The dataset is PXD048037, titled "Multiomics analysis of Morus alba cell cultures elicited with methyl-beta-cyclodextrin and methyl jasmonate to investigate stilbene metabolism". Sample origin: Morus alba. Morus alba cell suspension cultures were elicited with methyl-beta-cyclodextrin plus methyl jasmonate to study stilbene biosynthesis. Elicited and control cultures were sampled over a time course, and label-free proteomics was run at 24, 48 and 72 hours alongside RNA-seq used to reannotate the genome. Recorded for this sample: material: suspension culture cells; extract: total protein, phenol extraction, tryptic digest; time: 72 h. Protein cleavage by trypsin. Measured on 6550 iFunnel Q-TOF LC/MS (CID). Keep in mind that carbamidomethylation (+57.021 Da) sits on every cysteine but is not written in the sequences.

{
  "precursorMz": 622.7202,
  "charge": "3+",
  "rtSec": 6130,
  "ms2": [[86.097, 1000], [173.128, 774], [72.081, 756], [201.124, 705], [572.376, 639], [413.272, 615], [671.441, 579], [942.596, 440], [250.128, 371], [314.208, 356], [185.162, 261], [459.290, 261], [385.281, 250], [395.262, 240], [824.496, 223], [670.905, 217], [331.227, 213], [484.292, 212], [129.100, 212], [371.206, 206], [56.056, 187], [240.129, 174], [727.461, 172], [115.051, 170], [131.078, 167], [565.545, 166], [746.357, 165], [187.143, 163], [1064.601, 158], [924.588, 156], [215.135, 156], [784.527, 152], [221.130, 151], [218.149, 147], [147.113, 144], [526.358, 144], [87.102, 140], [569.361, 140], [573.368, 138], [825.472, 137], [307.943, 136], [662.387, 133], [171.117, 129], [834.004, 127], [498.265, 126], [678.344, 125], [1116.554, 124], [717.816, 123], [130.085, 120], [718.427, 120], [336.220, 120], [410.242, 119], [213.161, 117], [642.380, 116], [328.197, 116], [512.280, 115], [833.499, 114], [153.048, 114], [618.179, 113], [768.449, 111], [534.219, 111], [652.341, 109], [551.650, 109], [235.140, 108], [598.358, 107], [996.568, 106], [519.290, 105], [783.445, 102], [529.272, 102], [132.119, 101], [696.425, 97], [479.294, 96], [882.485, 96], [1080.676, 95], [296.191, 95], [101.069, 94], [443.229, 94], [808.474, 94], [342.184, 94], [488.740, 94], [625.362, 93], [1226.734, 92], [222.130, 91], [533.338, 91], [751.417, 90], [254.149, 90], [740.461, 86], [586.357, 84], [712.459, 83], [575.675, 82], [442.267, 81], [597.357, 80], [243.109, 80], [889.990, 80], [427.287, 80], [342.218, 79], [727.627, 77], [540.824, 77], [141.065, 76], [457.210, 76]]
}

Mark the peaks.
86.097 is L/I immonium, 173.128 is a2+, 72.081 is V immonium, 201.124 is b2+, 572.376 is y5+, 413.272 is b4+, 671.441 is y6+, 942.596 is y9+, 314.208 is b3+, 185.162 is int LV-CO, 459.290 is y4+, 385.281 is a4+, 395.262 is b4-H2O+, 824.496 is y18-H2O++, 670.905 is y15++, 129.100 is y1-H2O+, 115.051 is int GG, 1064.601 is b13-H2O+, 924.588 is y9-H2O+, 784.527 is y7+, 218.149 is y2+, 147.113 is y1+, 526.358 is b5+, 569.361 is y12-H2O++, 825.472 is b10+, 662.387 is y15-NH3++, 130.085 is y1-NH3+, 718.427 is y16-H2O++, 336.220 is y6++, 213.161 is int LV, 642.380 is y14++, 768.449 is b9+, 1080.676 is y11-H2O+, 296.191 is b3-H2O+, 1226.734 is y13+, 740.461 is a9+, 442.267 is y4-NH3+, 243.109 is int GGAG, 427.287 is int TLVI

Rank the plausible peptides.
SILVLGGAGGVGTLVIQLAK
Reliability: confident

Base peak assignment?
Ion: L/I immonium. m/z: 86.097. Corresponds to the immonium ion of leucine or isoleucine.

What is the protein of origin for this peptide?
Quinone oxidoreductase-like protein (L484_020498, W9SPT9, Morus notabilis), residues 159 to 178.